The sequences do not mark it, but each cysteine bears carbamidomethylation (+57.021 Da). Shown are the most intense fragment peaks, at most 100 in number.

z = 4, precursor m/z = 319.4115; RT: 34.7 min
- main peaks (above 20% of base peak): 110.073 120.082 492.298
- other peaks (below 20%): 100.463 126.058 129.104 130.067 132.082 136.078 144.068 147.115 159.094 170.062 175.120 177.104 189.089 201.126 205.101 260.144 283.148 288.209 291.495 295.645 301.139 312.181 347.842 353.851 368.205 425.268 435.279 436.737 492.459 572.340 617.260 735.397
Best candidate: DTWHYFLHR [secure]
Monoisotopic mass: 1273.5992 Da | Error: +13.8 ppm | Species: Homo sapiens | Cleavage: one end was not made by the enzyme
Matched peaks: 110.073 -> H immonium, 120.082 -> F immonium, 136.078 -> Y immonium, 159.094 -> W immonium, 175.120 -> y1, 189.089 -> a2, 291.495 -> y6^3+, 312.181 -> y2, 368.205 -> y5^2+, 425.268 -> y3, 436.737 -> y6^2+, 572.340 -> y4, 735.397 -> y5

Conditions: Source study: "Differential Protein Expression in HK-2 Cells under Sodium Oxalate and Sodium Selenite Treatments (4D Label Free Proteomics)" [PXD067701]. Taxonomy: Homo sapiens. Digested with trypsin. Recorded with HCD fragmentation (instrument: Q Exactive).